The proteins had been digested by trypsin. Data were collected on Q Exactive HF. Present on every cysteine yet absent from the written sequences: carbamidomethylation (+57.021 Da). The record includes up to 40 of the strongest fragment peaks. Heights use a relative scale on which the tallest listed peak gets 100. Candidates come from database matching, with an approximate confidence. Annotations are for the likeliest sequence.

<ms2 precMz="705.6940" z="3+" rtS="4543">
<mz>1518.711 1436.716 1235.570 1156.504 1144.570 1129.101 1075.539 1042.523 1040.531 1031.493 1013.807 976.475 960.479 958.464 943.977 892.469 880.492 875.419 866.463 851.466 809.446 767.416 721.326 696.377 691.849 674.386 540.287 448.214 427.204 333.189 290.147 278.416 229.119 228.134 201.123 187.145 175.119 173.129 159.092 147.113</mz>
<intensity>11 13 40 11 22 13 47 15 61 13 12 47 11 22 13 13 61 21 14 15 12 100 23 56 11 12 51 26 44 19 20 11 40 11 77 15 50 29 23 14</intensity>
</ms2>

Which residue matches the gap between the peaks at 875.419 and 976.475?
For a gap of 101.056, the match is threonine (T), with residue mass 101.048.

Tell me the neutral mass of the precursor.
2114.060 Da, which is the difference m/z − 1.00728 multiplied by 3.

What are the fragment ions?
175.119 y1
201.123 a2
228.134 AK(fo) internal
229.119 b2
290.147 y2
427.204 y3
540.287 y4
696.377 y5
767.416 y6
875.419 b7
880.492 y7
943.977 y15++
958.464 b8-H2O
976.475 b8
1040.531 y8
1075.539 b9
1235.570 b10

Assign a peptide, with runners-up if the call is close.
DLLFRDDTVCLAK(fo)LHDR (90%)

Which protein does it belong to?
Serotransferrin (TF, P02787), residues 647 to 663.

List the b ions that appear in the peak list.
b2, b7, b8, b9 and b10.